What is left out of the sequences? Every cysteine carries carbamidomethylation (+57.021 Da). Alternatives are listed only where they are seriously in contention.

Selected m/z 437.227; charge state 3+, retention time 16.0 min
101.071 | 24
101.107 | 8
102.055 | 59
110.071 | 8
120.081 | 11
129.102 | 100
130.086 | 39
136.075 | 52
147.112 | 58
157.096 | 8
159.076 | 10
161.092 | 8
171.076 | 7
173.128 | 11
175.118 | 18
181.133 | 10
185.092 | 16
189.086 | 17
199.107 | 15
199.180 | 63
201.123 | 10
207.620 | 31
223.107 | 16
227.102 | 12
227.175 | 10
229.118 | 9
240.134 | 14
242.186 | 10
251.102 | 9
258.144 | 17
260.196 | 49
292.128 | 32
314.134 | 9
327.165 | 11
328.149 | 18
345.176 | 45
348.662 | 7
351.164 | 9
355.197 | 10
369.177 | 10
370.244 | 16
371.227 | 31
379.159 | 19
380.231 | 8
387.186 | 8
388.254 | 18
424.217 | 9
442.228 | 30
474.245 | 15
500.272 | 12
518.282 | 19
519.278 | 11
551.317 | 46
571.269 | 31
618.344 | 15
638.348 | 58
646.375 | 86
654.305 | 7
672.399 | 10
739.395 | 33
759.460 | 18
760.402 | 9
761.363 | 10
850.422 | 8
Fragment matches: 147.112 [y1], 260.196 [y2], 388.254 [y3], 551.317 [y4], 638.348 [y5], 739.395 [y6], 258.144 [b2], 345.176 [b3], 442.228 [b4], 571.269 [b5], 129.102 [y1-H2O], 130.086 [y1-NH3], 242.186 [y2-H2O], 370.244 [y3-H2O], 371.227 [y3-NH3], 850.422 [y7-H2O], 474.245 [y8-H2O++], 240.134 [b2-H2O], 327.165 [b3-H2O], 328.149 [b3-NH3], 424.217 [b4-H2O], 654.305 [b6-H2O], 101.107 [a1], 157.096 [internal SP-CO], 161.092 [internal TS-CO], 171.076 [internal TS-H2O], 185.092 [internal SP], 189.086 [internal TS], 199.107 [internal PE-CO], 223.107 [internal SY-CO], 227.102 [internal PE], 251.102 [internal SY], 292.128 [internal YQ], 314.134 [internal ESP], 379.159 [internal SYQ], 101.071 [imm(Q)], 102.055 [imm(E)], 136.075 [imm(Y)]
Sequences that fit:
1. KESPETSYQIK (prob. 0.99)
Modified residues: none
Formula: C57H92N14O21
Bonds covered: 9 of 10
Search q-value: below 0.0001
From protein: Death-associated protein kinase 3-like (LOC116288077, A0A6P8H5A6)
Residues: 18-28
Neutral mass: 1308.659 Da
Residues whose order the peaks leave open: K1-E2

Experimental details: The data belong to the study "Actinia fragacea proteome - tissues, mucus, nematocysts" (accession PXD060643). Origin (species): Actinia fragacea. Sample conditions: material: nematocysts; extract: SDT buffer protein extract, trypsin digest. Peptides were generated by digestion with trypsin. Recorded on Q Exactive HF.